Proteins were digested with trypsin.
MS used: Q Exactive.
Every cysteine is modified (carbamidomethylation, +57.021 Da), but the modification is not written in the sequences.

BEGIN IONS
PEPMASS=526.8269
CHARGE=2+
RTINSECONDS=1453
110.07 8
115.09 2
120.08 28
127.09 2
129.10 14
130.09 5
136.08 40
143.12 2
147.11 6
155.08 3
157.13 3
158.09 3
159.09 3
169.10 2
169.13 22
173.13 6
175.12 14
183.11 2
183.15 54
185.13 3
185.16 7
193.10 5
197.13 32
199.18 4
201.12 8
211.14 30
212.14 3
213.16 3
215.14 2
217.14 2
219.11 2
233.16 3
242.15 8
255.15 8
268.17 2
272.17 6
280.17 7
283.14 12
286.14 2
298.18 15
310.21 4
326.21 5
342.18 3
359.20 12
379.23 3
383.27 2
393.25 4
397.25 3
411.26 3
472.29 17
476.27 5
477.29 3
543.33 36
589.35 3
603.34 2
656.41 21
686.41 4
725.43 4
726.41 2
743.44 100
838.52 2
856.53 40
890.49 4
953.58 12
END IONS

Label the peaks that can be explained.
- LA-CO internal, 157.13
- y1-NH3, 158.09
- a2, 169.13
- LS-CO internal, 173.13
- y1, 175.12
- LS-H2O internal, 183.11
- PL-CO internal, 183.15
- LA internal, 185.13
- b2, 197.13
- LS internal, 201.12
- PL internal, 211.14
- y2-NH3, 255.15
- y2, 272.17
- PLS-H2O internal, 280.17
- PLS internal, 298.18
- b3, 310.21
- y3-NH3, 342.18
- y3, 359.20
- b4-H2O, 379.23
- b4, 397.25
- PLSL internal, 411.26
- y4, 472.29
- y9^2, 477.29
- y5, 543.33
- y6, 656.41
- y7-H2O, 725.43
- y7-NH3, 726.41
- y7, 743.44
- y8-H2O, 838.52
- y8, 856.53
- y9, 953.58

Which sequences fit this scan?
VPLSLALSPR - 0.99

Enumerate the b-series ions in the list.
b2, b3 and b4.